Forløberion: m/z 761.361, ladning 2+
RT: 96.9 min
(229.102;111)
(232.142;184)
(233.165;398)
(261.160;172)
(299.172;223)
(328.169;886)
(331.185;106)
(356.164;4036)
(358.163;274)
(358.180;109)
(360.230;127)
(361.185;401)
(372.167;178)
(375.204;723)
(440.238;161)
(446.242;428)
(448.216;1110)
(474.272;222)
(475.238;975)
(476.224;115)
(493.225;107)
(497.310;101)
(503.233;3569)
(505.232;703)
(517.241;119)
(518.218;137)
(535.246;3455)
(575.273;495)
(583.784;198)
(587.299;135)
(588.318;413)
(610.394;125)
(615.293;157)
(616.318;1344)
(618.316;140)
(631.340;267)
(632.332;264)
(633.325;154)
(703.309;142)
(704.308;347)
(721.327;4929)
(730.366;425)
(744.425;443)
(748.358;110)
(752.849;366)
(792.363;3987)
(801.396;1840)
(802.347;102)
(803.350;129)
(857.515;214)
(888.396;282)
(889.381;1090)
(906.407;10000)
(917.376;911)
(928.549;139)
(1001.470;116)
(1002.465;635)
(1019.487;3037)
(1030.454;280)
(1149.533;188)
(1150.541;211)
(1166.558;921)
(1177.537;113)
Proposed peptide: C[Pyro-carbamidomethyl]LVFINAWSSEGR
Probability correct: 70%
Alternatives: something else (confidence 30%)
Annotated peaks:
a2	229.102
y2	232.142
int FI-CO	233.165
int FI	261.160
int INA	299.172
a3	328.169
b3	356.164
int LVF	360.230
y3	361.185
int NAW	372.167
int FIN	375.204
int FINA	446.242
y4	448.216
int VFIN	474.272
a4	475.238
b4	503.233
y5-H2O	517.241
y5-NH3	518.218
y5	535.246
y10-NH3++	575.273
y10++	583.784
a5	588.318
b5	616.318
y11++	633.325
y6-H2O	703.309
y6-NH3	704.308
y6	721.327
b6	730.366
precursor-NH3++	752.849
y7	792.363
b7	801.396
y8-H2O	888.396
y8-NH3	889.381
y8	906.407
y9-H2O	1001.470
y9-NH3	1002.465
y9	1019.487
y10-NH3	1149.533
y10-NH3 13C	1150.541
y10	1166.558

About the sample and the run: The sample analysed here came from Adineta vaga. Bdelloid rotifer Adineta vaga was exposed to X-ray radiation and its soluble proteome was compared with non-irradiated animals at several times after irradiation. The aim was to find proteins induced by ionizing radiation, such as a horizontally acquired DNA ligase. Sample details: material: whole animal soluble protein extract. The enzyme used for digestion was trypsin. Data acquired on timsTOF Pro.